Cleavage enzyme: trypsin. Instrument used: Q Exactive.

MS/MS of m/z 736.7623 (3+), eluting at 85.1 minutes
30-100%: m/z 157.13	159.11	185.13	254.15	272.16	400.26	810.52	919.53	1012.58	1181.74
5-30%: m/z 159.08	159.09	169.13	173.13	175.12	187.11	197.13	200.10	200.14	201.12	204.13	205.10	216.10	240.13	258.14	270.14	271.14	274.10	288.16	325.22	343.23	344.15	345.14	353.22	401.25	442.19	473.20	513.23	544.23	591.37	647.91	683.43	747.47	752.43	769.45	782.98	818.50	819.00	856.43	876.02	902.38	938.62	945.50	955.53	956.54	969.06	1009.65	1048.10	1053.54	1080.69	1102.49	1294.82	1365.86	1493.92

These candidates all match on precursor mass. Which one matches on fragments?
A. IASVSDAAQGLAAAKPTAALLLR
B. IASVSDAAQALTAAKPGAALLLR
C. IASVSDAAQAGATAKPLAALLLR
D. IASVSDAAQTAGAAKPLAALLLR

IASVSDAAQALTAAKPGAALLLR, labeled B. Matches (b and y ions) = 14 for A, 22 for B, 16 for C and 14 for D.

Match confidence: 99%
Fragment assignments: 175.12 = y1 | 810.52 = y8 | 938.62 = y9 | 1009.65 = y10 | 1080.69 = y11 | 1181.74 = y12 | 591.37 = y12²⁺ | 1294.82 = y13 | 647.91 = y13²⁺ | 1365.86 = y14 | 683.43 = y14²⁺ | 1493.92 = y15 | 747.47 = y15²⁺ | 782.98 = y16²⁺ | 818.50 = y17²⁺ | 876.02 = y18²⁺ | 919.53 = y19²⁺ | 969.06 = y20²⁺ | 1012.58 = y21²⁺ | 1048.10 = y22²⁺ | 185.13 = b2 | 272.16 = b3 | 254.15 = b3-H2O | 353.22 = b4-H2O | 157.13 = a2 | 159.08 = internal AS | 159.11 = internal SV-CO | 187.11 = internal SV | 200.10 = internal AQ | 200.14 = internal AK | 240.13 = internal ASV-H2O | 258.14 = internal ASV | 271.14 = internal AAQ | 274.10 = internal SDA | 345.14 = internal SDAA | 819.00 = y17²⁺ M+1